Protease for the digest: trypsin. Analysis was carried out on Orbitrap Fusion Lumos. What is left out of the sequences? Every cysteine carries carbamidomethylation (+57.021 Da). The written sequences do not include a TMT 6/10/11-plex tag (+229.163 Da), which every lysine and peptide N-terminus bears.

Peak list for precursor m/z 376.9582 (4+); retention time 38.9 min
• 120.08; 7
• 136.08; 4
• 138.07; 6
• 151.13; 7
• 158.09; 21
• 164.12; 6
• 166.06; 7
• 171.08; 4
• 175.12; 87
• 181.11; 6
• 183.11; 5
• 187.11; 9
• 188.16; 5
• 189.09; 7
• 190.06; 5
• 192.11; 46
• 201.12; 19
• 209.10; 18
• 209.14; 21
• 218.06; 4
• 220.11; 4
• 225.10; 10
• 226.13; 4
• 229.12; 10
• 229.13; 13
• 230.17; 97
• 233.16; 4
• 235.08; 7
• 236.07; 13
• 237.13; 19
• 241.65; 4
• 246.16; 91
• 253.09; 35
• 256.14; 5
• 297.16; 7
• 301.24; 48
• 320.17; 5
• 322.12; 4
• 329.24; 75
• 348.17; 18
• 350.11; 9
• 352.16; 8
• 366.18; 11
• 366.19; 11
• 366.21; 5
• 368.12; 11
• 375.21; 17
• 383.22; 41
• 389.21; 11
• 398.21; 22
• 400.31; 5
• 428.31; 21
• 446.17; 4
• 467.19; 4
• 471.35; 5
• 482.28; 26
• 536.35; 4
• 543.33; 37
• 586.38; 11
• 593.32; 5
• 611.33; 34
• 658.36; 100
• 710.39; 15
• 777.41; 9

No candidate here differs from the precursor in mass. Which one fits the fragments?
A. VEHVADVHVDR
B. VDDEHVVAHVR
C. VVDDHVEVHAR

Answer: C
b and y ions matched: 3 for A, 4 for B and 13 for C.

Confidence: 0.99
What each peak is: 158.09: y1-NH3, 175.12: y1, 181.11: HA-CO internal, 192.11: y3++, 201.12: VE-CO internal, 209.10: HA internal, 209.14: HV-CO internal, 225.10: DH-CO internal, 229.12: VE internal, 229.13: y2-NH3, 230.17: whole tag, 237.13: HV internal, 241.65: y4++, 246.16: y2, 253.09: DH internal, 297.16: y5-H2O++, 301.24: a1, 329.24: b1, 348.17: HVE-H2O internal, 352.16: DHV internal, 366.18: HVE internal, 366.19: y3-NH3, 368.12: DDH internal, 383.22: y3, 389.21: b5-H2O++, 398.21: b5++, 400.31: a2, 428.31: b2, 467.19: VDDH internal, 482.28: y4, 543.33: b3, 593.32: y5-H2O, 611.33: y5, 658.36: b4, 710.39: y6, 777.41: b5-H2O